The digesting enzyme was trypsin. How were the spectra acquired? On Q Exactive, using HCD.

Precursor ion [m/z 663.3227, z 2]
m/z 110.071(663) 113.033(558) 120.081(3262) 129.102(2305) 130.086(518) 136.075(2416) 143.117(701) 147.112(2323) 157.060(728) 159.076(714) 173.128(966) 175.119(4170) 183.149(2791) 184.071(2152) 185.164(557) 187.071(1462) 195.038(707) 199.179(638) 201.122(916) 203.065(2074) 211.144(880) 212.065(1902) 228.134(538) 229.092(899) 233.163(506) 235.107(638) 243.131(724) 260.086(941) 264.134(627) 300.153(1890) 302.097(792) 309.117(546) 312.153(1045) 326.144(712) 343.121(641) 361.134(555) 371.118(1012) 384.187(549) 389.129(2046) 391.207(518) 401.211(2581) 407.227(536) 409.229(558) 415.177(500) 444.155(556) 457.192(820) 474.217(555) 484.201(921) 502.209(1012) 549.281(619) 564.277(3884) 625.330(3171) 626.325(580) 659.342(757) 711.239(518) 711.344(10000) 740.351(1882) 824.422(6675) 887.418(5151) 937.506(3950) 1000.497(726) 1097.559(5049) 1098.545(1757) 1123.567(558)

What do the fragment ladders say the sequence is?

The precursor m/z of 663.3227 at charge 2+ translates to a neutral mass of 1324.631 Da.

The y-ion series, read from the C-terminus, with a start of 19.018 (water plus a proton):
y1 175.119: +156.101 = R
y3 401.211: +226.092 = possibly E + P (order not shown)
y4 564.277: +163.066 = Y
y5 711.344: +147.067 = F
y6 824.422: +113.078 = L/I
y7 937.506: +113.084 = L/I
y(n) 1123.567: +186.061 = possibly W, or A + D, or E + G (order not shown)
Mass difference, last y ion to MH+: 202.07 = possibly A + M, or D + S (order not shown)

b series, N-terminal end first, starting from the mass of a proton (1.007):
b2 203.065: +202.058 = possibly A + M, or D + S (order not shown)
b3 260.086: +57.021 = G
b4 389.129: +129.043 = E
b5 502.209: +113.080 = L/I

Reading, N- to C-terminus: (202.058 Da)GELLFY(226.092 Da)R (unresolved stretches are given as masses). Mass does not tell L from I, so L stands for either.

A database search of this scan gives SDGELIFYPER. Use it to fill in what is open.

202.058 Da is SD, whose residues add up to 202.059.
226.092 Da is PE, whose residues add up to 226.095.
Whole peptide: calculated 1324.630 Da, measured 1324.631.

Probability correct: 99%
Assignments:
120.081	imm(F)
136.075	imm(Y)
159.076	int. GE-CO
175.119	y1
187.071	int. GE
203.065	b2
243.131	int. EL
260.086	b3
300.153	int. GEL
302.097	int. DGE
361.134	a4
371.118	b4-H2O
384.187	y3-NH3
389.129	b4
401.211	y3
415.177	int. DGEL
474.217	a5
484.201	b5-H2O
502.209	b5
564.277	y4
711.344	y5
824.422	y6
937.506	y7
1123.567	y9